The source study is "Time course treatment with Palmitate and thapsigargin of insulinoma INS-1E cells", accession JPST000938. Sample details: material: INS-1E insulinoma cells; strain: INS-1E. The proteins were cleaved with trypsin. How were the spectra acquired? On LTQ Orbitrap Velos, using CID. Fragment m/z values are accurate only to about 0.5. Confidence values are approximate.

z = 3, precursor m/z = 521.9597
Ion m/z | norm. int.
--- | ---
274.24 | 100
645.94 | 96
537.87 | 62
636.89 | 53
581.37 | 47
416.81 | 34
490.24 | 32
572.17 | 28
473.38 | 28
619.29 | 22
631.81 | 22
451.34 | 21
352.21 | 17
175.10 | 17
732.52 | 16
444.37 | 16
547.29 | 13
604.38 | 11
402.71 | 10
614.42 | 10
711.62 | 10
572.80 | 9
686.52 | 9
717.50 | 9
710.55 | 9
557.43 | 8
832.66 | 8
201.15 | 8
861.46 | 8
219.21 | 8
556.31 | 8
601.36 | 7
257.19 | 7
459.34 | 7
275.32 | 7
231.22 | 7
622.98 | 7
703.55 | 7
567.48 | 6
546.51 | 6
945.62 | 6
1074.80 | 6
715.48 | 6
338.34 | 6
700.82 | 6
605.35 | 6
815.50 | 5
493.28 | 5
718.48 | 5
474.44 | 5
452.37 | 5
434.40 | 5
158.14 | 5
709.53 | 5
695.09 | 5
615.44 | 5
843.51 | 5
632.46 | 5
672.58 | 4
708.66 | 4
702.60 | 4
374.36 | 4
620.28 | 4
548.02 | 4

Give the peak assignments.
y1 +R 175.10
y2 +V 274.24
y4 +SE 490.24
y5 +E 619.29
y6 +L 732.52
y7 +E 861.46
b1^2+ +[+304.2054]-R 231.22
b3 +IE 703.55
b3^2+ 352.21
b4^2+ +E 416.81
b5 +L 945.62
b5^2+ 473.38
b6^2+ +E 537.87
b7^2+ +S 581.37
b8^2+ +E 645.94
y1-NH3 158.14
y2-NH3 257.19
b2-H2O 556.31
b2-NH3 557.43
b4-NH3 815.50
b8-H2O^2+ 636.89
b7-NH3^2+ or b7-H2O^2+ 572.80
y5 iso1 620.28

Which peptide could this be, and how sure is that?
[+304.2054]-RIEELESEVR, 0.99

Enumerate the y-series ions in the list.
y1, y2, y4, y5, y6 and y7.

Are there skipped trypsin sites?
1, namely after R1.

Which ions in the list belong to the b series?
b1, b3, b4, b5, b6, b7 and b8.